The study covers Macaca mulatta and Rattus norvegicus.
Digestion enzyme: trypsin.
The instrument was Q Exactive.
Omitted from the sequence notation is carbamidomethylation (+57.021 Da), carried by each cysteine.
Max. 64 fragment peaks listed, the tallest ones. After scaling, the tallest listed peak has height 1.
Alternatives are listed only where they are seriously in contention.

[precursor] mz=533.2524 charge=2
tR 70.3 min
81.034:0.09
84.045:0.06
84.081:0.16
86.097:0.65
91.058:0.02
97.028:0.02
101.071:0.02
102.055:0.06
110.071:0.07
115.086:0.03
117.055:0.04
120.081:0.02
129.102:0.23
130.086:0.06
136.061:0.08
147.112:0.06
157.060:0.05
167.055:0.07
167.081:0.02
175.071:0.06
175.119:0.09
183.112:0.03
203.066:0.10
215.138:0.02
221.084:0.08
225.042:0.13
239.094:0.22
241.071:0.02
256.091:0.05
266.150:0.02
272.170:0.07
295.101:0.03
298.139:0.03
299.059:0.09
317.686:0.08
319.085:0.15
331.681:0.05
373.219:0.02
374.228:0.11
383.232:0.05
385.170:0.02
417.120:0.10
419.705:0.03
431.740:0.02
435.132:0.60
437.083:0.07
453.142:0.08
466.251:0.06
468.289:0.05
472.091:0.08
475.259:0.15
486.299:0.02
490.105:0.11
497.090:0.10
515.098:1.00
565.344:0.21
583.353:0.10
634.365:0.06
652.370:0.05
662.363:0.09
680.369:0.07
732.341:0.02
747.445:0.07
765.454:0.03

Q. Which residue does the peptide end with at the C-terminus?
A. Arginine (R).

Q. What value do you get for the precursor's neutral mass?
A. Neutral mass: 1064.490 Da; formula: (m/z − 1.00728) × 2.

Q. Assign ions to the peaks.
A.
| m/z | ion |
|---|---|
| 175.119 | y1 |
| 272.170 | y2 |
| 373.219 | y3 |
| 486.299 | y4 |
| 583.353 | y5 |
| 203.066 | b2 |
| 468.289 | y4-H2O |
| 565.344 | y5-H2O |
| 652.370 | y6-H3PO4 |
| 732.341 | y6-H2O |
| 765.454 | y7-H3PO4 |
| 383.232 | y7-H3PO4++ |
| 298.139 | b3-H2O |
| 385.170 | b4-H3PO4 |
| 175.071 | a2 |
| 86.097 | L/I immonium |

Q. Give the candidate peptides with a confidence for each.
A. SDIS(+79.97)PLTPR (confidence 0.99)

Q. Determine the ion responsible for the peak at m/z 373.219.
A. m/z 373.219, ion y3, the last 3 residues (TPR), charge 1+.

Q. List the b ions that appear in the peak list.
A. b2.

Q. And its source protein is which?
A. Microtubule-associated protein 1B (Map1b, P15205, Rattus norvegicus), residues 1775 to 1783 (shared; other genes: 2).

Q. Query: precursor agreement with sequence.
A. The expected m/z is 533.2524, making the error -0.1 ppm.